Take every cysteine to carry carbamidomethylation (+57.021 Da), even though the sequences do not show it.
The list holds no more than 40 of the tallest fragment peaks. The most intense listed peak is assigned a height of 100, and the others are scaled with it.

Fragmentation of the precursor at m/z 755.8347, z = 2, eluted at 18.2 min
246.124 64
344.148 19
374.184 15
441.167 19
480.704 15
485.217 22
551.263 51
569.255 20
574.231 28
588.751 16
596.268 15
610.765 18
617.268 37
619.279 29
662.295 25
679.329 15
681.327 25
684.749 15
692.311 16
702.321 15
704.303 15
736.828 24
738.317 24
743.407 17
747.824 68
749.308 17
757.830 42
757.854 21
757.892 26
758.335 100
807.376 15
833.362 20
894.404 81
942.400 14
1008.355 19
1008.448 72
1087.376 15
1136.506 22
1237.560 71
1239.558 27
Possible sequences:
- CITQNSQQCMLK (confidence 99%)
Modifications: only the fixed ones
Chemical formula: C59H103N19O21S3
Share of listed intensity explained: 46%
Cleavages seen: 7 of 11
Peptide ends: one end was not made by the enzyme
Residues the ladder does not order: C1-I2, C9-K12
Explained peaks:
246.124 64 a2
344.148 19 ?
374.184 15 ?
441.167 19 ?
480.704 15 ?
485.217 22 b4-H2O
551.263 51 y4
569.255 20 ?
574.231 28 ?
588.751 16 ?
596.268 15 ?
610.765 18 y10-NH3++
617.268 37 b5
619.279 29 y10++
662.295 25 y5-NH3
679.329 15 y5
681.327 25 ?
684.749 15 ?
692.311 16 ?
702.321 15 ?
704.303 15 b6
736.828 24 ?
738.317 24 ?
743.407 17 ?
747.824 68 ?
749.308 17 ?
757.830 42 ?
757.854 21 ?
757.892 26 ?
758.335 100 ?
807.376 15 y6
833.362 20 ?
894.404 81 y7
942.400 14 b8-H2O
1008.355 19 ?
1008.448 72 y8
1087.376 15 ?
1136.506 22 y9
1237.560 71 y10
1239.558 27 ?

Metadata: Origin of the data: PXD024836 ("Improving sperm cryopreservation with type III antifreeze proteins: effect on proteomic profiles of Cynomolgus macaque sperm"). The sample: organism: Macaca fascicularis; material: sperm. enzyme=trypsin. The spectra were recorded on timsTOF Pro.